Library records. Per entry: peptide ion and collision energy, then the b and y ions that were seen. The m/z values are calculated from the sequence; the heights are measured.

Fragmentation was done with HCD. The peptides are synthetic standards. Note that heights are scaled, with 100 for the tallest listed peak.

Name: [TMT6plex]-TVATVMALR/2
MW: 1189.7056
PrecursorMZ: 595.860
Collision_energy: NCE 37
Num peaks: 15
175.119 100 y1
288.203 5 y2
331.218 24 b1
359.240 3 y3
430.286 16 b2
490.281 5 y4
501.323 16 b3
589.349 6 y5
602.371 51 b4
690.397 11 y6
701.440 72 b5
761.434 31 y7
832.480 50 b6
860.502 35 y8
903.517 50 b7

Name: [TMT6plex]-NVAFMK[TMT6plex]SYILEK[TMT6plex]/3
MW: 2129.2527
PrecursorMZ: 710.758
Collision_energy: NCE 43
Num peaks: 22
344.213 100 b1
376.276 66 y1
443.282 50 b2
505.318 28 y2
514.319 53 b3
618.402 38 y3
618.862 21 b7^2+
661.387 32 b4
669.924 5 y7^2+
700.394 21 b8^2+
731.486 15 y4
735.444 5 y8^2+
756.936 9 b9^2+
792.428 14 b5
808.978 4 y9^2+
813.478 4 b10^2+
844.497 6 y10^2+
877.999 3 b11^2+
894.031 2 y11^2+
894.550 9 y5
981.582 13 y6
1149.685 2 b6

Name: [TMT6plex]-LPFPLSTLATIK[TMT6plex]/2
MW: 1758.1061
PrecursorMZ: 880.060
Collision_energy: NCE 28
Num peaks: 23
343.254 100 b1
376.276 17 y1
440.307 4 b2
489.360 7 y2
586.876 14 y9^2+
587.375 25 b3
590.407 10 y3
660.410 2 y10^2+
661.445 9 y4
708.937 20 y11^2+
774.529 4 y5
797.512 6 b5
875.576 6 y6
884.544 3 b6
962.608 8 y7
985.592 3 b7
1098.676 2 b8
1169.713 3 b9
1172.745 18 y9
1270.761 4 b10
1319.814 2 y10
1383.845 4 b11
1416.866 56 y11

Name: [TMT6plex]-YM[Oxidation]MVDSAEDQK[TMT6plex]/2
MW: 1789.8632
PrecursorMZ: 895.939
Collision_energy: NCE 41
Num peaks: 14
376.276 48 y1
393.234 94 b1
504.334 100 y2
540.269 9 b2
619.361 23 y3
671.309 8 b3
748.404 12 y4
770.378 1 b4
819.441 17 y5
885.405 3 b5
906.473 35 y6
1021.500 16 y7
1120.568 8 y8
1251.609 3 y9

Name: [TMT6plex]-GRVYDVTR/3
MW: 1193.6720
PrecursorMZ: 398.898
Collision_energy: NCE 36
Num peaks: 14
175.119 43 y1
222.150 20 b2^2+
271.684 3 b3^2+
276.167 15 y2
287.192 6 b1
353.216 8 b4^2+
375.235 55 y3
410.729 100 b5^2+
460.264 6 b6^2+
490.262 43 y4
510.787 4 b7^2+
653.325 29 y5
752.394 11 y6
820.451 3 b5

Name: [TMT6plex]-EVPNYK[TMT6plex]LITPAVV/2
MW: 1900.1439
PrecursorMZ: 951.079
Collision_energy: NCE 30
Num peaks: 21
217.155 3 y2
359.213 20 b1
385.245 15 y4
458.281 32 b2
486.292 6 y5
595.353 11 b6^2+
651.895 25 b7^2+
669.377 2 b4
708.437 57 b8^2+
722.442 1 y11^2+
758.961 100 b9^2+
807.487 2 b10^2+
832.440 2 b5
843.006 40 b11^2+
892.540 39 b12^2+
1069.718 1 y8
1189.698 2 b6
1302.782 3 b7
1415.866 5 b8
1443.877 7 y11
1516.914 4 b9

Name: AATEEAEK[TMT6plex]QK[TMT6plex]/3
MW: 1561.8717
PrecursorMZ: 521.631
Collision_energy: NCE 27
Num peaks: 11
143.081 13 b2
244.129 9 b3
376.276 33 y1
431.300 41 y3^2+
495.821 42 y4^2+
504.334 42 y2
530.280 15 b8^2+
531.340 80 y5^2+
595.861 100 y6^2+
660.382 59 y7^2+
710.906 60 y8^2+

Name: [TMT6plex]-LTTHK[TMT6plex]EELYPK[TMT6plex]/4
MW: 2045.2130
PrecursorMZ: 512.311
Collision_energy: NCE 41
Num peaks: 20
237.168 17 y2^2+
318.700 2 y3^2+
341.708 21 b4^2+
343.254 12 b1
347.227 33 b5^3+
376.276 52 y1
390.241 40 b6^3+
433.255 25 b7^3+
444.302 17 b2
455.611 1 y7^3+
470.950 1 b8^3+
473.328 100 y2
520.337 10 b5^2+
545.350 45 b3
584.858 12 b6^2+
636.392 8 y3
649.379 24 b7^2+
682.409 3 b4
682.913 2 y7^2+
705.922 3 b8^2+

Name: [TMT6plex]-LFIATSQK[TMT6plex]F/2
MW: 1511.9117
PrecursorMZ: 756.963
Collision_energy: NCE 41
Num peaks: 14
343.254 89 b1
490.323 100 b2
523.344 25 y2
603.407 48 b3
651.403 13 y3
674.444 39 b4
738.435 25 y4
775.492 17 b5
839.482 26 y5
862.524 9 b6
910.520 31 y6
990.582 7 b7
1023.604 15 y7
1170.672 14 y8

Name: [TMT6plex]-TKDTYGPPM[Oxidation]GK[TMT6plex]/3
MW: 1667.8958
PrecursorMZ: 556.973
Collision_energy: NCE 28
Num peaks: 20
338.197 1 b4^2+
339.196 12 y4^2+
376.276 2 y1
387.723 100 y5^2+
416.233 45 y6^2+
433.297 11 y2
448.240 4 b6^2+
459.313 2 b2
496.766 8 b7^2+
497.765 5 y7^2+
545.293 3 b8^2+
574.340 4 b3
580.333 4 y3
618.810 2 b9^2+
675.387 6 b4
677.385 38 y4
774.438 6 y5
831.460 5 y6
838.451 23 b5
895.472 36 b6

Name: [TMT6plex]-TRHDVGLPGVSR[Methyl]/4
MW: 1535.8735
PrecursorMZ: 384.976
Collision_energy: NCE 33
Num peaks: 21
189.135 14 y1
244.163 1 b2^2+
247.140 3 b4^3+
265.158 38 y5^2+
276.167 20 y2
280.163 1 b5^3+
312.693 2 b3^2+
321.700 2 y6^2+
370.206 57 b4^2+
375.235 14 y3
388.223 1 b9^3+
419.740 14 b5^2+
432.257 72 y4
448.251 100 b6^2+
487.319 2 b2
504.793 37 b7^2+
529.309 23 y5
553.319 3 b8^2+
581.830 11 b9^2+
739.405 2 b4
895.495 7 b6

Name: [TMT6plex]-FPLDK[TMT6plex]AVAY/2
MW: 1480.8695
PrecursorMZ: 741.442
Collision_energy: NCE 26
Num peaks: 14
253.118 1 y2
377.239 81 b1
474.291 2 b2
530.334 10 b5^2+
553.326 11 y8^2+
565.852 23 b6^2+
587.375 3 b3
615.387 100 b7^2+
650.905 95 b8^2+
702.402 49 b4
780.482 50 y5
895.509 4 y6
1008.593 2 y7
1105.646 73 y8